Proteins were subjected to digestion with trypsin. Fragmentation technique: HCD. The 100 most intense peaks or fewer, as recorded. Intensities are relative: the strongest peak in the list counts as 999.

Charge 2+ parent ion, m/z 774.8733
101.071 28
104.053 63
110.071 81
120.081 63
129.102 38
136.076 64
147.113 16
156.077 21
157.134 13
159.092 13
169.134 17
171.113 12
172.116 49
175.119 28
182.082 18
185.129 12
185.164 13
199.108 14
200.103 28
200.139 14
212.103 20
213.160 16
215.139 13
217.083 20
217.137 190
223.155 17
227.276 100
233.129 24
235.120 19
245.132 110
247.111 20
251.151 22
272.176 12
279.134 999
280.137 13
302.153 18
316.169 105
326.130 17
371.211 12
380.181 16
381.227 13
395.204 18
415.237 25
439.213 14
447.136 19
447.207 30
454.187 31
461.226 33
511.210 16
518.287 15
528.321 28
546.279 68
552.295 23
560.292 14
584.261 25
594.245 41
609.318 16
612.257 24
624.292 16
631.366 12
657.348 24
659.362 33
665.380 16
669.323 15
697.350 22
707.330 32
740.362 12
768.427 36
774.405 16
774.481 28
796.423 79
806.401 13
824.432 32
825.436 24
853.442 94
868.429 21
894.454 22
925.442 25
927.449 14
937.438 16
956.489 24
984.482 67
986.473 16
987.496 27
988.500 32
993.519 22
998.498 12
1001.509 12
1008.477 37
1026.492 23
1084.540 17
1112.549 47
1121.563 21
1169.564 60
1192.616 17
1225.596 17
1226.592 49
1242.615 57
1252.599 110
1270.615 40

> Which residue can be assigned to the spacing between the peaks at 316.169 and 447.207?
Peak-to-peak difference 131.038; matches methionine (M), residue mass 131.040.

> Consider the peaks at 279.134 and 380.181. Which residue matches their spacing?
Taking the difference yields 101.047, in agreement with threonine (T), residue mass 101.048.

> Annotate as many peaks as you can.
182.082 -> y1, 279.134 -> y2, 380.181 -> y3, 245.132 -> b2, 316.169 -> b3, 447.207 -> b4, 546.279 -> b5, 659.362 -> b6, 796.423 -> b7, 853.442 -> b8, 984.482 -> b9, 1112.549 -> b10, 1169.564 -> b11, 1270.615 -> b12, 1252.599 -> b12-18, 217.137 -> a2, 518.287 -> a5, 631.366 -> a6, 768.427 -> a7, 956.489 -> a9, 1084.540 -> a10, 1242.615 -> a12, 157.134 -> internal LA-28, 171.113 -> internal TP-28, 185.129 -> internal LA, 185.164 -> internal VL-28, 199.108 -> internal TP, 213.160 -> internal VL, 223.155 -> internal LH-28, 251.151 -> internal LH, 302.153 -> internal AMV, 326.130 -> internal HGM, 415.237 -> internal LAMV, 439.213 -> internal LHGM, 454.187 -> internal HGMQ, 101.071 -> immonium Q, 104.053 -> immonium M, 110.071 -> immonium H, 136.076 -> immonium Y, 280.137 -> y2 isotope

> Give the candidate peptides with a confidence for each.
MLAMVLHGMQGTPY
Estimated confidence: 99%